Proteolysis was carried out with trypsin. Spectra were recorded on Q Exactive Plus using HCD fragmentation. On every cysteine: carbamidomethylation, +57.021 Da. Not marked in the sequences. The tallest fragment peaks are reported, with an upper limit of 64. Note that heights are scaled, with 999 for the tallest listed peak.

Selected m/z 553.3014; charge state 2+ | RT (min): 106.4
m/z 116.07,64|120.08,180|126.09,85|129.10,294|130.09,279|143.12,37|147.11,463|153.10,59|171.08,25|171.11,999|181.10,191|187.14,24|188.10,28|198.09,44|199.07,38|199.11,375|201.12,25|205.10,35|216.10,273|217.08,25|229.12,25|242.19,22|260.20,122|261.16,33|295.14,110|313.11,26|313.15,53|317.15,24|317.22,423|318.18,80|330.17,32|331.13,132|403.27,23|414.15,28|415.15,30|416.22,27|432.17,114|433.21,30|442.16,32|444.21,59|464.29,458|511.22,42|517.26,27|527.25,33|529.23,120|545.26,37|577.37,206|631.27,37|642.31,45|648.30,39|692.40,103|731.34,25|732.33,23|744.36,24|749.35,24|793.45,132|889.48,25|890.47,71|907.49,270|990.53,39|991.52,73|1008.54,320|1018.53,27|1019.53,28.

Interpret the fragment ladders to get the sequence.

The precursor ion at m/z 553.3014 carries charge 2+, so its neutral mass is 1104.588 Da.

We read the y series from the C-terminus, starting from water plus a proton (19.018):
y1 147.11: +128.09 = K
y2 260.20: +113.09 = L/I
y3 317.22: +57.02 = G
y4 464.29: +147.07 = F
y5 577.37: +113.08 = L/I
y6 692.40: +115.03 = D
y7 793.45: +101.05 = T
y8 907.49: +114.04 = N
y9 1008.54: +101.05 = T
Taking the last y ion from MH+ leaves 97.06 = P

b series, N-terminal residue first, counted from a proton (1.007):
b2 199.11: +198.10 = a gap that fits P + T (order open)
b3 313.15: +114.04 = N
b5 529.23: +216.08 = a gap that fits D + T, or E + S (order open)
b6 642.31: +113.08 = L/I

The spectrum matches PTNTDIFGLK, whose calculated mass is 1104.582 Da. Telling L from I takes more than these masses.

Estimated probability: 0.99
Fragment matches: {"immonium F": 120.08, "y1-H2O": 129.10, "y1-NH3": 130.09, "y1": 147.11, "a2": 171.11, "b2-H2O": 181.10, "int TN-CO": 188.10, "int TN-H2O": 198.09, "int TD-H2O": 199.07, "b2": 199.11, "int DI-CO": 201.12, "int FG": 205.10, "int TN": 216.10, "int TD": 217.08, "int DI": 229.12, "y2-H2O": 242.19, "y2": 260.20, "int IF": 261.16, "b3-H2O": 295.14, "int NTD-H2O": 313.11, "b3": 313.15, "int TNT": 317.15, "y3": 317.22, "int IFG": 318.18, "int TDI": 330.17, "int NTD": 331.13, "int TNTD": 432.17, "int DIFG": 433.21, "int NTDI": 444.21, "y4": 464.29, "b5-H2O": 511.22, "b5": 529.23, "y5": 577.37, "b6": 642.31, "y6": 692.40, "y7": 793.45, "y8-H2O": 889.48, "y8-NH3": 890.47, "y8": 907.49, "y9-H2O": 990.53, "y9-NH3": 991.52, "y9": 1008.54}